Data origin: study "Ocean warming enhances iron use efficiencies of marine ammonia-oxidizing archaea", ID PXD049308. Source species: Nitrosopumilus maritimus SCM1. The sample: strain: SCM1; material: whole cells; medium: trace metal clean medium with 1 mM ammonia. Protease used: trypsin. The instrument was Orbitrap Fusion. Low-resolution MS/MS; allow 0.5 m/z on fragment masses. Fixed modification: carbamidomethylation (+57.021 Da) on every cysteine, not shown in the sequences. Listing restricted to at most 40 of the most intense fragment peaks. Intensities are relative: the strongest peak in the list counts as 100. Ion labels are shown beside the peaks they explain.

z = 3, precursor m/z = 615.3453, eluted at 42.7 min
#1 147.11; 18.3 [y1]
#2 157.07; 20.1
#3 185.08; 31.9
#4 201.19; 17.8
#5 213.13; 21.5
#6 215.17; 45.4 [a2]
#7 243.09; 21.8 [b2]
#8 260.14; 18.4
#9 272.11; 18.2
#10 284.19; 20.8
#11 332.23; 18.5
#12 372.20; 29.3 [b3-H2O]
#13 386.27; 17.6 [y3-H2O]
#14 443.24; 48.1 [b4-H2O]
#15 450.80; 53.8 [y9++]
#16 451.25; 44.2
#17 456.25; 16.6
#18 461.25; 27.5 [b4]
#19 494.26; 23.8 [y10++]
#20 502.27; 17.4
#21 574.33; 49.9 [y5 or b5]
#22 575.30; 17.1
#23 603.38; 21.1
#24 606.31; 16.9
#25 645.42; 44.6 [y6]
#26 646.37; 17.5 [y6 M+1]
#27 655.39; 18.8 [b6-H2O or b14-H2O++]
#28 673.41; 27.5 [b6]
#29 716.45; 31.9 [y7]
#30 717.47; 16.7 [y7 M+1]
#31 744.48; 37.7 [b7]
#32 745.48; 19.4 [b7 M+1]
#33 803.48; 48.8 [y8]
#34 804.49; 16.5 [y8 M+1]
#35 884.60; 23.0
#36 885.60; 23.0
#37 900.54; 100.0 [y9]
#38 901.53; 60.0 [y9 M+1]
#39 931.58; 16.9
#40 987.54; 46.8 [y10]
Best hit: EIFAIVAISPSAAGLEQK (confidence 0.99)
Modifications: none
Chemical formula: C84H138N20O26
Calculated monoisotopic mass: 1843.0091 Da
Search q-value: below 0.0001
Protein match: Large ribosomal subunit protein uL3 (rpl3, A9A5J4)
Protein's organism: Nitrosopumilus maritimus
Order taken from the database: E1-I2, F3-A4, I5-V6, A13-Q17